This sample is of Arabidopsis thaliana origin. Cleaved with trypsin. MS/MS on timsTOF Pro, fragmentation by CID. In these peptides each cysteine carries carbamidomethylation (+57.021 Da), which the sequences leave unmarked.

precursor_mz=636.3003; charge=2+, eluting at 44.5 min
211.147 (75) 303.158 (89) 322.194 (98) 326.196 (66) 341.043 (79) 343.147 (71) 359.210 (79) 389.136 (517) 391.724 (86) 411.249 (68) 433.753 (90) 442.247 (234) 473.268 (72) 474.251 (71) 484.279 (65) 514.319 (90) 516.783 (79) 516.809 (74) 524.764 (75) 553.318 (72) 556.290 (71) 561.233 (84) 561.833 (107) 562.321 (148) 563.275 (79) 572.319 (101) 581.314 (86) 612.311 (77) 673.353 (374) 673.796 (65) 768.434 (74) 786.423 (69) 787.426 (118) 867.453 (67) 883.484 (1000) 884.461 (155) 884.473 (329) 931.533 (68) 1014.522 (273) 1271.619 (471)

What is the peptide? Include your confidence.
CPMPISTYFR
How sure: 0.99
Competing matches: none

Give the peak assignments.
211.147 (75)[n/a] 303.158 (89)[n/a] 322.194 (98)[y2+] 326.196 (66)[n/a] 341.043 (79)[n/a] 343.147 (71)[n/a] 359.210 (79)[n/a] 389.136 (517)[b3+] 391.724 (86)[n/a] 411.249 (68)[n/a] 433.753 (90)[n/a] 442.247 (234)[y7++] 473.268 (72)[n/a] 474.251 (71)[n/a] 484.279 (65)[n/a] 514.319 (90)[n/a] 516.783 (79)[n/a] 516.809 (74)[n/a] 524.764 (75)[n/a] 553.318 (72)[n/a] 556.290 (71)[y9++] 561.233 (84)[n/a] 561.833 (107)[n/a] 562.321 (148)[n/a] 563.275 (79)[n/a] 572.319 (101)[n/a] 581.314 (86)[n/a] 612.311 (77)[n/a] 673.353 (374)[n/a] 673.796 (65)[n/a] 768.434 (74)[n/a] 786.423 (69)[y6+] 787.426 (118)[n/a] 867.453 (67)[n/a] 883.484 (1000)[y7+] 884.461 (155)[n/a] 884.473 (329)[n/a] 931.533 (68)[n/a] 1014.522 (273)[y8+] 1271.619 (471)[n/a]

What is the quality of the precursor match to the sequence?
Referenced to the computed m/z of 636.2992, the error is +1.7 ppm.

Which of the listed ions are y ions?
y2, y6, y7, y8 and y9.